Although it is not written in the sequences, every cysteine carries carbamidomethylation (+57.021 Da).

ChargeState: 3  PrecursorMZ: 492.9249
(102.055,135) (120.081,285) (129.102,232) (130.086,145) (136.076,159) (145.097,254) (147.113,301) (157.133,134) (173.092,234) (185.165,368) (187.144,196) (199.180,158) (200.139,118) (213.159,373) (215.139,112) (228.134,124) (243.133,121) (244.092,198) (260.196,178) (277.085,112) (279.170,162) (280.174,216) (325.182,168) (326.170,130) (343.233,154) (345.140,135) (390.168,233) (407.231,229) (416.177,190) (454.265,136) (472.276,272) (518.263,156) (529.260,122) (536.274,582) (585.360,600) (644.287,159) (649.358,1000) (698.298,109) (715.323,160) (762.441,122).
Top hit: ATENIDAIIEM[Oxidation]IK, 99%
PTMs: oxidation on M11
Formula: C63H109N15O23S
Precursor error: -0.9 ppm
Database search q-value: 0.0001
Organism: Acetivibrio thermocellus
Measured neutral mass: 1475.753 Da
Annotation: 649.358 = y5 | 585.360 = y5-CH4SO | 536.274 = y4 | 147.113 = y1 | 472.276 = y4-CH4SO | 145.097 = a2 | 173.092 = b2 | 390.168 = internal IEM[Oxidation] | 129.102 = y1-H2O | 407.231 = y3 | 244.092 = internal EN | 416.177 = b4 | 260.196 = y2 | 325.182 = y5^2 | 715.323 = b7 | 644.287 = b6 | 518.263 = y4-H2O | 343.233 = y3-CH4SO | 130.086 = y1-NH3 | 345.140 = internal TEN | 102.055 = immonium E | 228.134 = internal NI | 762.441 = y6 | 529.260 = b5 | 243.133 = internal IE | 200.139 = internal NI-CO | 215.139 = internal IE-CO | 277.085 = internal EM[Oxidation] | 698.298 = b7-NH3

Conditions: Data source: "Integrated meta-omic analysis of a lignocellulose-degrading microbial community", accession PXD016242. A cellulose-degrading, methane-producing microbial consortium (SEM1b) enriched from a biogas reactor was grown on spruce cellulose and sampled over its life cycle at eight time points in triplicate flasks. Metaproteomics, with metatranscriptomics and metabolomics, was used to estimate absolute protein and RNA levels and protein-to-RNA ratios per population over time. Recorded for this sample: organism: SEM1b microbial consortium (Ruminiclostridium thermocellum, Coprothermobacter proteolyticus, Methanothermobacter thermautotrophicus and others); material: cells from culture; medium: spruce cellulose medium; time: 18 h. Enzymatic digestion was performed using trypsin. Instrument: Q Exactive, HCD.